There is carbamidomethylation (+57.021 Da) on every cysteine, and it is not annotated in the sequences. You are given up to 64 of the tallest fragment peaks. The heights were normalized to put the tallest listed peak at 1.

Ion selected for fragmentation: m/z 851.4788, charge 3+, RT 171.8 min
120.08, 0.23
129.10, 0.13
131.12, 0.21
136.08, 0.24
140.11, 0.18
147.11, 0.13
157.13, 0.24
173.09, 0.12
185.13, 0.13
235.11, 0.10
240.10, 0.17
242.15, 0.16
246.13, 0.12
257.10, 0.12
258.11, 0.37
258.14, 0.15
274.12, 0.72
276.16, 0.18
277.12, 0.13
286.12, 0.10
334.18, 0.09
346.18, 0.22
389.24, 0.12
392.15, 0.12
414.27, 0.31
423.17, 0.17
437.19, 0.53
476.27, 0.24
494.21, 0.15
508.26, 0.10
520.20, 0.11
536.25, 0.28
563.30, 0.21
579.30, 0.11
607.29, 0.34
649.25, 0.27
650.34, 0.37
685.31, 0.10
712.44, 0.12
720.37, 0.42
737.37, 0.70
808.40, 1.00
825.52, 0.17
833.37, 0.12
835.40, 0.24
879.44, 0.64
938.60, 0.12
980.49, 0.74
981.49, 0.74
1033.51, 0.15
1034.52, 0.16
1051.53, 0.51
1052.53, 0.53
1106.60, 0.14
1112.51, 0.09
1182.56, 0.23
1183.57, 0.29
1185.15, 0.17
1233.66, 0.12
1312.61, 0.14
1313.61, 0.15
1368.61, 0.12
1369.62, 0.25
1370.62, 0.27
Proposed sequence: ALGVSNFSHFQIEK(prop)LLNK(prop)PGLK
Estimated confidence: unlikely
Close rivals: n/a
Labelled peaks: y1 (147.11), y4 (414.27), y6 (712.44), y7 (825.52), y8 (938.60), y18^2 (1106.60), b2 (185.13), b3 (242.15), y1-H2O (129.10), a2 (157.13), imm(F) (120.08)

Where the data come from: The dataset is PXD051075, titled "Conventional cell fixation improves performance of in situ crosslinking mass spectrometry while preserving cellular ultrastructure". Species in the dataset: Escherichia coli and Homo sapiens. Sample details: strain: A549; material: cells; treatment: 4% formaldehyde fixation; dose: 1 mM labeling reagent; time: 30 min labeling; medium: Ham's F-12K with 10% FBS. The digest was prepared with trypsin. The peptide ions were fragmented by HCD; the mass spectrometer was Orbitrap Eclipse.